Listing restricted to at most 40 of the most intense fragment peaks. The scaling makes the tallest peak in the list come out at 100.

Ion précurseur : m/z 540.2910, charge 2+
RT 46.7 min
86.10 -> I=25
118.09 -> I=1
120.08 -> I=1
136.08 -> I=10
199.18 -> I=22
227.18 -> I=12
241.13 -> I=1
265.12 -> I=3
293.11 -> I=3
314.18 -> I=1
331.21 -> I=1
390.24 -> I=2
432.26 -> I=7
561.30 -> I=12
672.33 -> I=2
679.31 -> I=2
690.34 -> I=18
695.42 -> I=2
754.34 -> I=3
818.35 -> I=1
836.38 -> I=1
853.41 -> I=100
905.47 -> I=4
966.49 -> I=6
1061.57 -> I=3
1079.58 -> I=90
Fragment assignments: 853.41 -> y7 | 1079.58 -> p | 86.10 -> imm. L/I | 199.18 -> a2 | 690.34 -> y6 | 561.30 -> y5 | 227.18 -> b2 | 136.08 -> imm. Y | 432.26 -> y4 | 966.49 -> y8 | 905.47 -> b7 | 293.11 -> int YE | 265.12 -> int YE-CO | 672.33 -> y6-H2O | 390.24 -> b3 | 314.18 -> y3-NH3 | 331.21 -> y3 | 836.38 -> y7-NH3 | 118.09 -> y1
Best hit: LIYEETRGV
Match probability: 99%
Other contenders: none
Modifications: none
Molecular formula: C48H78N12O16
Theoretical neutral mass: 1078.5659 Da
Error: +1.5 ppm
Matched intensity: 96%
Cleavages seen: 8 of 8
Protein: Histone H4 (H4C1, P62805)
Location: 50-58
Organism: Homo sapiens
Observed mass: 1078.567 Da
Residues whose order the peaks leave open: none

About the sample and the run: The sample was taken from Homo sapiens. Conditions of this sample: run type: fraction series; strain: SK-N-MC expressing HLA-A*02:01; material: cells; health: Ewing sarcoma; treatment: untreated; extract: HLA class I peptides (bb7.2 immunoprecipitation); fraction: 6. Prep note: protease digestion skipped. Instrument for these spectra: Orbitrap Fusion.